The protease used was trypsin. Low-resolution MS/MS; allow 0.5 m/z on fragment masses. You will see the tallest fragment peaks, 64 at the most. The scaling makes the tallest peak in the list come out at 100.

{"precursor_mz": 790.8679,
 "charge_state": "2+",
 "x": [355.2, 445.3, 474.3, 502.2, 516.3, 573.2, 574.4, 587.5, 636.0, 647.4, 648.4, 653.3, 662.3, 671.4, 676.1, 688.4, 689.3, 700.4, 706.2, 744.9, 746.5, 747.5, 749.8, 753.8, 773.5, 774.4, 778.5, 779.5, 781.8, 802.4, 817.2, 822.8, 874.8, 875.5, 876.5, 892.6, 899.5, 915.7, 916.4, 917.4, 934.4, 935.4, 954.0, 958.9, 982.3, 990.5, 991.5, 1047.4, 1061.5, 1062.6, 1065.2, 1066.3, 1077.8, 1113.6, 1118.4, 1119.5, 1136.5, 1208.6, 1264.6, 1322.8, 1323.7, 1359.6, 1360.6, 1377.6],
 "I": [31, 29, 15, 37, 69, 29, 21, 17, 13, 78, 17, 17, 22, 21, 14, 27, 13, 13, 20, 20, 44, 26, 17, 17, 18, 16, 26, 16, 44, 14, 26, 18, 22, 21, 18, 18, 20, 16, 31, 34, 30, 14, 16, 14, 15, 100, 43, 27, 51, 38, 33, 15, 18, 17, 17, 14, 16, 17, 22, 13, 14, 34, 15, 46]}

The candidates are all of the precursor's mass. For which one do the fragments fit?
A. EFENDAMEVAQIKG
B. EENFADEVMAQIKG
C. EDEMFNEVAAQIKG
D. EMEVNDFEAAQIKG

EENFADEVMAQIKG, option B. b and y ions matched: 12 for A, 17 for B, 8 for C and 8 for D.

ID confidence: 99%
Peak annotations:
y9: 990.5
y6: 647.4
y5: 516.3
y10: 1061.5
b12: 1377.6
precursor-H2O^2+: 781.8
y7: 746.5
y9 iso1: 991.5
y10 iso1: 1062.6
b4-H2O: 502.2
b8-NH3: 917.4
b12-H2O: 1359.6
b8-H2O: 916.4
b8: 934.4
y4: 445.3
b5-H2O: 573.2
b9-H2O: 1047.4
y7 iso1: 747.5
b11: 1264.6
y8: 875.5
b6: 706.2
y11: 1208.6
y6 iso1: 648.4
b10-H2O: 1118.4
b10: 1136.5
b12-H2O iso1: 1360.6
b8 iso1: 935.4
b10-H2O iso1: 1119.5
y12: 1322.8